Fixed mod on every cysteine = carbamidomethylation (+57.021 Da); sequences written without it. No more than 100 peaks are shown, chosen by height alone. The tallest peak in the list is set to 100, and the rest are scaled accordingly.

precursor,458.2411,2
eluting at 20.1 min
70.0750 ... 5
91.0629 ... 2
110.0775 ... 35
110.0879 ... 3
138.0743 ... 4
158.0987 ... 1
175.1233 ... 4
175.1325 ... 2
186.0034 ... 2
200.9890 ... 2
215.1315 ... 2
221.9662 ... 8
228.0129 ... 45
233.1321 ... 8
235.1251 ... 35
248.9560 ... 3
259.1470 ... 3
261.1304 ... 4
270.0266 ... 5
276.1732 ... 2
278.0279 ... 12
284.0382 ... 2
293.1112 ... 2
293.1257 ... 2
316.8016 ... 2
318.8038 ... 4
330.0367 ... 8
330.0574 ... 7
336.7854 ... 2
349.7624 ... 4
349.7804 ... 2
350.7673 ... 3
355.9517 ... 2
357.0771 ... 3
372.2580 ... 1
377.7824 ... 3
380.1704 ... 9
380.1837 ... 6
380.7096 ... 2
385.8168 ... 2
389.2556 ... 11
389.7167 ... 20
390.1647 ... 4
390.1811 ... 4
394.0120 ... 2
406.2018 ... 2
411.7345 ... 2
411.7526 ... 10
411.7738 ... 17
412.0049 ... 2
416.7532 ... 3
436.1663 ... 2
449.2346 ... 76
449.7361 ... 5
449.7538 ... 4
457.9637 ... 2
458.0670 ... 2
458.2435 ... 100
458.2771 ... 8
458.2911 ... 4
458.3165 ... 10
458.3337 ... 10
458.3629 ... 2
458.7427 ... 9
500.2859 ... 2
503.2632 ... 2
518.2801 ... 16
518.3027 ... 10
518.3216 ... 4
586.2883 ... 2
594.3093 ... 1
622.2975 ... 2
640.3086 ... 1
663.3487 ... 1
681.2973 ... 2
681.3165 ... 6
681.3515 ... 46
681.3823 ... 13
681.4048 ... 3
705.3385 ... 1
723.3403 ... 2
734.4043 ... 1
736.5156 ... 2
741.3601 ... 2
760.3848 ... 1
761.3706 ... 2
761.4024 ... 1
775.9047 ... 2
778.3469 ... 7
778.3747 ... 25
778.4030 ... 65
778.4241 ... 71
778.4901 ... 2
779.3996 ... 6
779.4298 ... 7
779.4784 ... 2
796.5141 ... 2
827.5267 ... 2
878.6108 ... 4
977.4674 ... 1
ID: HPYELTR
Match probability: 99%
Calculated mass: 914.4610 Da | Backbone bonds with an ion: 6 of 6 | Source protein: Alpha-2-macroglobulin bait region domain-containing protein (FJT64_024676, A0A6A4W9W6) | Protein positions: 151-157 | Organism: Amphibalanus amphitrite | Neutral mass: 914.468 Da
Assigned peaks: y1 = 175.1233 | y2 = 276.1732 | y3 = 389.2556 | y4 = 518.3027 | y5 = 681.3515 | y6 = 778.4030 | y6(2+) = 389.7167 | b2 = 235.1251 | b5 = 640.3086 | b6 = 741.3601 | y1-NH3 = 158.0987 | y2-NH3 = 259.1470 | y4-H2O = 500.2859 | y5-H2O = 663.3487 | y6-H2O = 760.3848 | y6-NH3 = 761.3706 | y6-H2O(2+) = 380.7096 | b3-H2O = 380.1704 | b5-H2O = 622.2975 | b6-H2O = 723.3403 | prec-H2O(2+) = 449.2346 | prec(2+) = 458.2435 | PY-CO internal = 233.1321 | PY internal = 261.1304 | PYE internal = 390.1647 | YEL internal = 406.2018 | PYEL internal = 503.2632 | prec-H2O(2+) 13C = 449.7361 | y6 13C = 779.3996

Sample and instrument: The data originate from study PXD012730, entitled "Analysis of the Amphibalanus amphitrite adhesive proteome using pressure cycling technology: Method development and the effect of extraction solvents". Organism: Amphibalanus amphitrite. Experimental condition: material: adhesive (gummy glue). Cleavage enzyme: trypsin. Which instrument? TripleTOF 5600.